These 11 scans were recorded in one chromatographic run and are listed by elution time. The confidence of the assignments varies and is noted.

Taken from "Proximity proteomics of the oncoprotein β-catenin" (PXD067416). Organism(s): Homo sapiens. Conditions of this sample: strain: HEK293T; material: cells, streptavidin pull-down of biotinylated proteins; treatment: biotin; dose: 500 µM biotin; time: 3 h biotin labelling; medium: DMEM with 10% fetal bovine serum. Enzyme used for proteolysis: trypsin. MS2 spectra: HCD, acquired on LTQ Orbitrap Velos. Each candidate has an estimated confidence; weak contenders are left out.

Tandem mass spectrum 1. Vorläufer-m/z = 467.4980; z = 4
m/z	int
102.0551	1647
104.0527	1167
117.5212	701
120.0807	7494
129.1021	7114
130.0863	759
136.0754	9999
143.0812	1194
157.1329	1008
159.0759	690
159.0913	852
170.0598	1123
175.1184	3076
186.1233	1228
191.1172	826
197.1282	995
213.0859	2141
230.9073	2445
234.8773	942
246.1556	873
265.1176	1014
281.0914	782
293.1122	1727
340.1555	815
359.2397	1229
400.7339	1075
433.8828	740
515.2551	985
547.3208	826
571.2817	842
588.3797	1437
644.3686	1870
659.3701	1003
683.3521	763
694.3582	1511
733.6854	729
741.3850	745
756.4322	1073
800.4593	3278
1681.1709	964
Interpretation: KQFQLYEEPDTKLAR selected as M+1
Confidence: 0.85
Could also be: other (0.15)
Modifications: none
Elemental formula: C84H132N22O26
Precursor neutral mass: 1865.963 Da (M+1 peak)
Ion assignments: 102.0551 (immonium E), 120.0807 (b2-H2O++), 136.0754 (immonium Y), 175.1184 (y1+), 213.0859 (PD internal), 246.1556 (y2+), 265.1176 (YE-CO internal), 293.1122 (YE internal), 359.2397 (y3+), 400.7339 (y7++), 515.2551 (b4-NH3+), 588.3797 (y5+), 800.4593 (y7+)

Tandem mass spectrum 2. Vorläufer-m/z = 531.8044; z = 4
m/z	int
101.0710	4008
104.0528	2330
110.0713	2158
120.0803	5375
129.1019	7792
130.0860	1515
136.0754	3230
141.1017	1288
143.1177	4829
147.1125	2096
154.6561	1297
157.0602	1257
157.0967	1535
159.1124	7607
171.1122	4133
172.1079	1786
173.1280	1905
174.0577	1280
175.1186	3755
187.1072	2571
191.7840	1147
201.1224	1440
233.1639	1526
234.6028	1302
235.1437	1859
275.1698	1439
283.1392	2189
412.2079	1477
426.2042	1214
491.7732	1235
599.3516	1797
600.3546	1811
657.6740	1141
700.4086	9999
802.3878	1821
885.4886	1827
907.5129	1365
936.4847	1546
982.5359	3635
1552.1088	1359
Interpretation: IGLSLKLGASNSPGQPNSVKR selected as M+1
Confidence: 0.85
Could also be: other (0.15)
Modifications: none
Elemental formula: C91H159N29O29
Precursor neutral mass: 2123.188 Da (M+1 peak)
Ion assignments: 101.0710 (immonium Q), 143.1177 (a2+), 171.1122 (b2+), 175.1186 (y1+), 283.1392 (PGQ internal), 491.7732 (y9++), 700.4086 (y6+), 885.4886 (y8+), 982.5359 (y9+)

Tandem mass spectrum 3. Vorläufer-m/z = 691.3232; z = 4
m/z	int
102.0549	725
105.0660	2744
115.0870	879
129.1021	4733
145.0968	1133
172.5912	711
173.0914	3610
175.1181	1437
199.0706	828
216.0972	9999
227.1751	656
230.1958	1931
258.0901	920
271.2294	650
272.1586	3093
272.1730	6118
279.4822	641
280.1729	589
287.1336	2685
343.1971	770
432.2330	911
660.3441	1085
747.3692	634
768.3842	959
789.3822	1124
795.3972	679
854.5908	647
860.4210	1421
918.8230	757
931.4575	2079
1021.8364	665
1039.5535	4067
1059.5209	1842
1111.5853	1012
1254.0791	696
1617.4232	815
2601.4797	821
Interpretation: SQAPC(+57.02)ANKDEADLSSKQAAEEVWAR selected as M+1
Confidence: 0.75
Could also be: SQAPC(+57.02)AN(+0.98)KDEADLSSKQAAEEVWAR (0.15)
Precursor neutral mass: 2761.264 Da (M+1 peak)
Ion assignments (top candidate): 102.0549 (immonium E), 175.1181 (y1+), 199.0706 (b2-NH3+), 216.0972 (b2+), 287.1336 (b3+), 432.2330 (y3+), 660.3441 (y5+), 789.3822 (y6+), 795.3972 (y14++), 860.4210 (y7+), 931.4575 (y8+), 1059.5209 (y9+)

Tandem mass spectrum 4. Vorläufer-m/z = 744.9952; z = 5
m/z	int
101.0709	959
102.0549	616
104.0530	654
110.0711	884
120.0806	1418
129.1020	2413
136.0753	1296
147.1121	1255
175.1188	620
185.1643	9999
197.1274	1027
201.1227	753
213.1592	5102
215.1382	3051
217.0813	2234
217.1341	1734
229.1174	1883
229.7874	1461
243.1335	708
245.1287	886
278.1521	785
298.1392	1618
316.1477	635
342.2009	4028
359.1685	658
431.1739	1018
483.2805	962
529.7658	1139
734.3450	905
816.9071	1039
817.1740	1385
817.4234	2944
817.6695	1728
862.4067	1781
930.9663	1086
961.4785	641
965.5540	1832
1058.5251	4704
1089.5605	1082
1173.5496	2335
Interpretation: IVEIPFNSTNKYQLSIHKNPNTSEPQHLLVMK selected as M+1
Confidence: 0.30
Could also be: IVEIPFN(+0.98)STNKYQLSIHKNPNTSEPQHLLVMK (0.05); IVEIPFNSTNKYQ(+0.98)LSIHKNPNTSEPQHLLVMK (0.05); IVEIPFNSTN(+0.98)KYQLSIHKNPNTSEPQHLLVMK (0.05); other (0.55)
Precursor neutral mass: 3719.940 Da (M+1 peak)
Ion assignments (top candidate): 101.0709 (immonium Q), 102.0549 (immonium E), 104.0530 (immonium M), 110.0711 (immonium H), 120.0806 (immonium F), 129.1020 (y1-H2O+), 136.0753 (immonium Y), 147.1121 (y1+), 185.1643 (a2+), 213.1592 (b2+), 278.1521 (y2+), 342.2009 (b3+), 359.1685 (PFN internal), 483.2805 (y8++), 965.5540 (y8+)

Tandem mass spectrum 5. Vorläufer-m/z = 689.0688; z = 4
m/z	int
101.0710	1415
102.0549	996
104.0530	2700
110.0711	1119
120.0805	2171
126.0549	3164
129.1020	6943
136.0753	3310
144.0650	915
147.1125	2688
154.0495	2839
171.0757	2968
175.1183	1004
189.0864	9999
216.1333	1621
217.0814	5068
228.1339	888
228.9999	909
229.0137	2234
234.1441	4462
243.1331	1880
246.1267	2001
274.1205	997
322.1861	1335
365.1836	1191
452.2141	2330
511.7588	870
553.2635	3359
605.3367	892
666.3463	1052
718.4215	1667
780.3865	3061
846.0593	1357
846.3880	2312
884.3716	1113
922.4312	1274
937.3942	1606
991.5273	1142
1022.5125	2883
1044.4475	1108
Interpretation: SEGFDTYRC(+57.02)DRNLAMGVNLTSMSK selected as M+1
Confidence: 0.80
Could also be: SEGFDTYRC(+57.02)DRN(+0.98)LAMGVNLTSMSK (0.05); other (0.15)
Precursor neutral mass: 2752.246 Da (M+1 peak)
Ion assignments (top candidate): 102.0549 (immonium E), 104.0530 (immonium M), 120.0805 (immonium F), 129.1020 (y1-H2O+), 136.0753 (immonium Y), 147.1125 (y1+), 189.0864 (a2+), 216.1333 (y2-H2O+), 217.0814 (b2+), 228.1339 (NL internal), 234.1441 (y2+), 365.1836 (y3+), 452.2141 (y4+), 553.2635 (y5+), 666.3463 (y6+), 780.3865 (y7+), 846.0593 (y22+++), 846.3880 (y22+++ 13C), 937.3942 (b16++)

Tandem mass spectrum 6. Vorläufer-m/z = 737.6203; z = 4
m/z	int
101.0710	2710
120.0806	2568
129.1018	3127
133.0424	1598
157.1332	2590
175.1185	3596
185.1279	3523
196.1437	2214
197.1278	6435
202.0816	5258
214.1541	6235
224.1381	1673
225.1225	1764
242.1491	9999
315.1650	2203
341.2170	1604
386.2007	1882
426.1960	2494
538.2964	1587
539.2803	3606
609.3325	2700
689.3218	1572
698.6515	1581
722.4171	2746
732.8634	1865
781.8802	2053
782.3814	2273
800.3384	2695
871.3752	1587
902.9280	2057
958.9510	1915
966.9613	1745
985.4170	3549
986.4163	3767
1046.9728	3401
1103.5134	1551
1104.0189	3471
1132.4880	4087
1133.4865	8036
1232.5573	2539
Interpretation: QLSNLALLC(+57.02)QNQGKAEEVEYYYRR selected as M+2
Confidence: 0.90
Could also be: nothing close
Modifications: carbamidomethylation on C9
Elemental formula: C128H201N37O41S
Precursor neutral mass: 2946.452 Da (M+2 peak)
Ion assignments: 101.0710 (a1+), 133.0424 (immonium C(cam)), 157.1332 (LA-CO internal), 175.1185 (y1+), 185.1279 (LA internal), 202.0816 (SN internal), 214.1541 (a2+), 224.1381 (b2-H2O+), 225.1225 (b2-NH3+), 242.1491 (b2+), 315.1650 (LSN internal), 386.2007 (SNLA internal), 426.1960 (b4-NH3+), 538.2964 (b5-H2O+), 539.2803 (b5-NH3+), 609.3325 (b6-H2O+), 689.3218 (y10++), 722.4171 (b7-H2O+), 732.8634 (p-NH3++++), 781.8802 (y12++), 782.3814 (y12++ 13C), 902.9280 (y14++), 966.9613 (y15++), 1046.9728 (y16++), 1103.5134 (y17++), 1104.0189 (y17++ 13C)

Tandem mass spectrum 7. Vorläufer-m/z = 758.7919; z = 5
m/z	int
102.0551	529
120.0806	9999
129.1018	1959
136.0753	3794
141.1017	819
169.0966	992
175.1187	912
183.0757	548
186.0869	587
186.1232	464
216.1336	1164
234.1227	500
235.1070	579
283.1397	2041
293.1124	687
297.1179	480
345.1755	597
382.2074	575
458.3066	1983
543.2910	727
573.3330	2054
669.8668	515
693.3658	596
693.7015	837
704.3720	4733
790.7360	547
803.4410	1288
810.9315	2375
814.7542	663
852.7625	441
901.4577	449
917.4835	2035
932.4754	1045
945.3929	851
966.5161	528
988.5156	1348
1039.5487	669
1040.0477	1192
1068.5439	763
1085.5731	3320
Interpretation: SKEITVRGHNC(+57.02)PKPVLNFYEANFPANVMDVIAR selected as M+3
Confidence: 0.55
Could also be: SKEITVRGHN(+0.98)C(+57.02)PKPVLNFYEANFPANVMDVIAR selected as M+2 (0.15); SKEITVRGHNC(+57.02)PKPVLN(+0.98)FYEANFPANVMDVIAR selected as M+2 (0.10); SKEITVRGHNC(+57.02)PKPVLNFYEAN(+0.98)FPANVMDVIAR selected as M+2 (0.10)
Precursor neutral mass: 3788.923 Da (M+3 peak)
Ion assignments (top candidate): 102.0551 (immonium E), 120.0806 (immonium F), 136.0753 (immonium Y), 141.1017 (PA-CO internal), 169.0966 (PA internal), 175.1187 (y1+), 186.0869 (AN internal), 216.1336 (b2+), 283.1397 (PAN internal), 293.1124 (YE internal), 345.1755 (b3+), 382.2074 (PANV internal), 458.3066 (y4+), 543.2910 (y10++), 573.3330 (y5+), 693.3658 (b18+++), 693.7015 (b18+++ 13C), 704.3720 (y6+), 790.7360 (b20+++), 803.4410 (y7+), 901.4577 (b23+++), 917.4835 (y8+), 988.5156 (y9+), 1039.5487 (b18++), 1040.0477 (b18++ 13C), 1068.5439 (y10-NH3+), 1085.5731 (y10+)

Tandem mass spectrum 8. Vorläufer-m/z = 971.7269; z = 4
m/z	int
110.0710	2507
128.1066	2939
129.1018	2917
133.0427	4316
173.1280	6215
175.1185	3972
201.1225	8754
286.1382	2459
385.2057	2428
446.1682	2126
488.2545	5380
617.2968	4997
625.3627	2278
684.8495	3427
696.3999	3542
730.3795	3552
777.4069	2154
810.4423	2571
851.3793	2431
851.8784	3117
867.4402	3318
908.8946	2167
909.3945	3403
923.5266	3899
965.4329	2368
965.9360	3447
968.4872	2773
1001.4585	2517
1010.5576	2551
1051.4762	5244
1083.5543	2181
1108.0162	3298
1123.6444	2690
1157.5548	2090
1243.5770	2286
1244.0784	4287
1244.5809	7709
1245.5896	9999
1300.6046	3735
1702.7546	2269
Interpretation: VTPGSKAALANLC(+57.02)IGDVITAIDGENTSNMTHLEAQNR selected as M+2
Confidence: 0.90
Could also be: nothing close
Modifications: carbamidomethylation on C13
Elemental formula: C161H269N49O58S2
Precursor neutral mass: 3882.878 Da (M+2 peak)
Ion assignments: 110.0710 (immonium H), 133.0427 (immonium C(cam)), 173.1280 (a2+), 175.1185 (y1+), 201.1225 (b2+), 286.1382 (IGD internal), 385.2057 (IGDV internal), 446.1682 (C(+57.02)IGD internal), 488.2545 (y4+), 617.2968 (y5+), 730.3795 (y6+), 851.3793 (y15++), 851.8784 (y15++ 13C), 867.4402 (y7+), 908.8946 (y16++), 909.3945 (y16++ 13C), 965.4329 (y17++), 965.9360 (y17++ 13C), 968.4872 (y8+), 1010.5576 (b11+), 1051.4762 (y19++), 1108.0162 (y20++), 1123.6444 (b12+), 1157.5548 (y21++), 1243.5770 (y23++), 1244.0784 (y23++ 13C), 1244.5809 (y23++ 13C2), 1300.6046 (y11+)

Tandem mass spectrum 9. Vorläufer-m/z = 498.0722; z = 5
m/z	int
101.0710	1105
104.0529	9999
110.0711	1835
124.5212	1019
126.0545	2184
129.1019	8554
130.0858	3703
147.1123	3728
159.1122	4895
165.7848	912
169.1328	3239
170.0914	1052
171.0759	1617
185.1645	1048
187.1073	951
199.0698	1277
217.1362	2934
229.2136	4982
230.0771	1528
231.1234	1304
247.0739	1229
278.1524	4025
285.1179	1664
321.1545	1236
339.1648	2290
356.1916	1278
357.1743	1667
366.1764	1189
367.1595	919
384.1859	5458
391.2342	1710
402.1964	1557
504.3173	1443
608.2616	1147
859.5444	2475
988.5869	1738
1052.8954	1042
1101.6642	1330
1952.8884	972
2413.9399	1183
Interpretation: QSSVLMDNMKHLLELNKLIMK selected as M+1
Confidence: 0.80
Could also be: QSSVLMDN(+0.98)MKHLLELNKLIMK (0.05)
Precursor neutral mass: 2485.325 Da (M+1 peak)
Ion assignments (top candidate): 101.0710 (a1+), 104.0529 (immonium M), 110.0711 (immonium H), 129.1019 (y1-H2O+), 130.0858 (y1-NH3+), 147.1123 (y1+), 159.1122 (SV-CO internal), 187.1073 (SV internal), 199.0698 (b2-NH3+), 230.0771 (DN internal), 247.0739 (MD internal), 278.1524 (y2+), 285.1179 (b3-H2O+), 339.1648 (ELN-H2O internal), 357.1743 (ELN internal), 384.1859 (b4-H2O+), 391.2342 (y3+), 402.1964 (b4+), 504.3173 (y4+), 859.5444 (y7+), 988.5869 (y8+), 1101.6642 (y9+)

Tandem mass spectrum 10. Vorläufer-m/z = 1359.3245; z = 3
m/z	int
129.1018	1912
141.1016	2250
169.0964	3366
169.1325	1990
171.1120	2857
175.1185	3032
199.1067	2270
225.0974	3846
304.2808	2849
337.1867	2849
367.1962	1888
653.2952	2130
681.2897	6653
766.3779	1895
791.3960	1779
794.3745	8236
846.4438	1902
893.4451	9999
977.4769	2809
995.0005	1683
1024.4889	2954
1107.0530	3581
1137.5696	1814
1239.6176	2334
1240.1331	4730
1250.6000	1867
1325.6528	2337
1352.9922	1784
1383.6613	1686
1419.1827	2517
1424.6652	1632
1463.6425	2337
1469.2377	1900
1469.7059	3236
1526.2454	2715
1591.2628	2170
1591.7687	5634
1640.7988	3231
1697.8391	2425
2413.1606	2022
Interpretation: VASGNDHLVMLTADGDLYTLGC(+57.02)GEQGQ(+0.98)LGRVPELFANR selected as M+1
Confidence: 0.35
Could also be: VASGNDHLVMLTADGDLYTLGC(+57.02)GEQ(+0.98)GQLGRVPELFANR selected as M+1 (0.35); VASGNDHLVMLTADGDLYTLGC(+57.02)GEQGQLGRVPELFAN(+0.98)R selected as M+1 (0.10); VASGNDHLVMLTADGDLYTLGC(+57.02)GEQGQLGRVPELFANR selected as M+2 (0.05)
Precursor neutral mass: 4074.952 Da (M+1 peak)
Ion assignments (top candidate): 171.1120 (b2+), 175.1185 (y1+), 653.2952 (a7+), 681.2897 (b7+), 766.3779 (a8+), 794.3745 (b8+), 846.4438 (y7+), 893.4451 (b9+), 995.0005 (y18++), 1024.4889 (b10+), 1137.5696 (b11+), 1240.1331 (y22++), 1352.9922 (p-H2O+++), 1383.6613 (y25++), 1419.1827 (y26++), 1424.6652 (b14+), 1469.7059 (y27++), 1526.2454 (y28++), 1591.7687 (y29++), 1697.8391 (y31++)

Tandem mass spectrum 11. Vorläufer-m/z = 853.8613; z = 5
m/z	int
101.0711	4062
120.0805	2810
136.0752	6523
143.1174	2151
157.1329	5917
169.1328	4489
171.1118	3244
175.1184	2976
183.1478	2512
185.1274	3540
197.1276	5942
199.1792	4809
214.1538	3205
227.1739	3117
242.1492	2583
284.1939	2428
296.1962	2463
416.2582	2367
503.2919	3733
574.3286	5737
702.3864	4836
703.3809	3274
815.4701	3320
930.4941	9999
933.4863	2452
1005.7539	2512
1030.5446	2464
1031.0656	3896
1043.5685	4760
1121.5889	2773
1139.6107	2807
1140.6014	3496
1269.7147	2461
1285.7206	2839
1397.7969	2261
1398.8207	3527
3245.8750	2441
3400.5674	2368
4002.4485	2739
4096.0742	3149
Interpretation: ALEETKAYTTQSLASVAYQINALANNVLQLLDIQASQLR selected as M+3
Confidence: 0.55
Could also be: ALEETKAYTTQSLASVAYQIN(+0.98)ALANNVLQLLDIQASQLR selected as M+2 (0.10); ALEETKAYTTQSLASVAYQINALAN(+0.98)NVLQLLDIQASQLR selected as M+2 (0.10); ALEETKAYTTQSLASVAYQINALANN(+0.98)VLQLLDIQASQLR selected as M+2 (0.05); other (0.20)
Precursor neutral mass: 4264.270 Da (M+3 peak)
Ion assignments (top candidate): 101.0711 (immonium Q), 136.0752 (immonium Y), 157.1329 (a2+), 175.1184 (y1+), 185.1274 (b2+), 416.2582 (y3+), 503.2919 (y4+), 574.3286 (y5+), 702.3864 (y6+), 815.4701 (y7+), 930.4941 (y8+), 1043.5685 (y9+), 1397.7969 (y12+)